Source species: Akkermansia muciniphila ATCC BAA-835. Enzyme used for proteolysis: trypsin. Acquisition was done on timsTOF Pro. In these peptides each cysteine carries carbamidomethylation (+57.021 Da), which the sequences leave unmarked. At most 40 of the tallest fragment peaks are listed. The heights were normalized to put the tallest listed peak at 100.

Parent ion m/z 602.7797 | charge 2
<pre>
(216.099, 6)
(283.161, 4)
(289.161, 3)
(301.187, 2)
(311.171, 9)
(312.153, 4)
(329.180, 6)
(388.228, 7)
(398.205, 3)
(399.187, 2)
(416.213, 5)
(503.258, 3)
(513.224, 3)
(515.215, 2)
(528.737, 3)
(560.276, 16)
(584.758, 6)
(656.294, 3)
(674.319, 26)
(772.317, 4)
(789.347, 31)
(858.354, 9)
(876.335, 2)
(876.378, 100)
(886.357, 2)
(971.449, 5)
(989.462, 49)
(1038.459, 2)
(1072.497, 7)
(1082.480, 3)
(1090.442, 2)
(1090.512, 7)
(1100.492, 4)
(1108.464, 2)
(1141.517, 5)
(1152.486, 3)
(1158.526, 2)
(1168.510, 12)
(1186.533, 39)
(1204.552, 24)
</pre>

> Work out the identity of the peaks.
y8 = 876.378, y9 = 989.462, y7 = 789.347, y6 = 674.319, precursor = 1204.552, y5 = 560.276, b3-H2O = 311.171, y10 = 1090.512, y3 = 388.228, y10-H2O = 1072.497, b3 = 329.180, b2 = 216.099, b4 = 416.213, y9-H2O = 971.449, y7-NH3 = 772.317, b3-NH3 = 312.153, y2 = 289.161, y4 = 503.258, b5-H2O = 513.224, b4-H2O = 398.205, b4-NH3 = 399.187, a3 = 301.187

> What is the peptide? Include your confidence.
NTLSDNGDVNR
Conf.: 0.99
Other possibilities: none found